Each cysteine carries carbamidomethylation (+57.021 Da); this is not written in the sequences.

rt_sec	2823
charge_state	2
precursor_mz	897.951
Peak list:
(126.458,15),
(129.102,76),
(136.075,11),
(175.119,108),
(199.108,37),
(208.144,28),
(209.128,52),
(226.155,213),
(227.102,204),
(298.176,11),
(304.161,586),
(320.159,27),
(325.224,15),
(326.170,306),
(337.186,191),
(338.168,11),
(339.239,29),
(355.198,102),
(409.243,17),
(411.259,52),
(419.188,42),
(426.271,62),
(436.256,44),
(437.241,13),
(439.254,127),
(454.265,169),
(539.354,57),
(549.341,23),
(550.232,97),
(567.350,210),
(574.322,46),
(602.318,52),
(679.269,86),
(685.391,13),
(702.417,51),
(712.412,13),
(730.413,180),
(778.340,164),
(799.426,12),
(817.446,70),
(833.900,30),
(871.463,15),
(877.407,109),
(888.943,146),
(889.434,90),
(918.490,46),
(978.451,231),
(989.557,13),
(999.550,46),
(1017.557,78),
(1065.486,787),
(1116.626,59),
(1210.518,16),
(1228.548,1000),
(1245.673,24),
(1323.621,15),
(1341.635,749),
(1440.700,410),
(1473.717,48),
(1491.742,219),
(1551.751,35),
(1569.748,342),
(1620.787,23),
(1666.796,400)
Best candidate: KPEVLYSTVVEMDER [0.99]
Modifications: none
Elemental formula: C78H127N19O27S
Explained intensity: 96%
Backbone bonds with an ion: 14 of 14
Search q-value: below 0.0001
From protein: 5-oxoprolinase (SMACR_03136, A0A8S8ZXX1)
Precursor neutral mass: 1793.887 Da
Order taken from the database: none
Labelled peaks: 136.08 (imm. Y), 175.12 (y1), 199.11 (int(PE-CO)), 208.14 (b2-H2O), 209.13 (b2-NH3), 226.16 (b2), 227.10 (int(PE)), 304.16 (y2), 326.17 (int(PEV)), 337.19 (b3-H2O), 338.17 (b3-NH3), 355.20 (b3), 419.19 (y3), 426.27 (a4), 436.26 (b4-H2O), 437.24 (b4-NH3), 439.25 (int(PEVL)), 454.27 (b4), 539.35 (a5), 549.34 (b5-H2O), 550.23 (y4), 567.35 (b5), 602.32 (int(PEVLY)), 679.27 (y5), 702.42 (a6), 730.41 (b6), 778.34 (y6), 799.43 (b7-H2O), 817.45 (b7), 833.90 (y14++), 877.41 (y7), 888.94 (precursor-H2O++), 889.43 (precursor-NH3++), 918.49 (b8), 978.45 (y8), 999.55 (b9-H2O), 1017.56 (b9), 1065.49 (y9), 1116.63 (b10), 1228.55 (y10), 1245.67 (b11), 1323.62 (y11-H2O), 1341.64 (y11), 1440.70 (y12), 1473.72 (b13-H2O), 1491.74 (b13), 1551.75 (y13-H2O), 1569.75 (y13), 1620.79 (b14), 1666.80 (y14)

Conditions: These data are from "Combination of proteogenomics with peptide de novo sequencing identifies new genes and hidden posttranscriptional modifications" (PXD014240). Material from Sordaria macrospora was analysed. Sample conditions: strain: R19027 (wild type); genotype: wild type; genome: PRJNA391581; material: mycelium; time: 7 days; medium: BMM liquid medium; method: trypsin digestion, pH 8. Proteolytic enzyme: trypsin.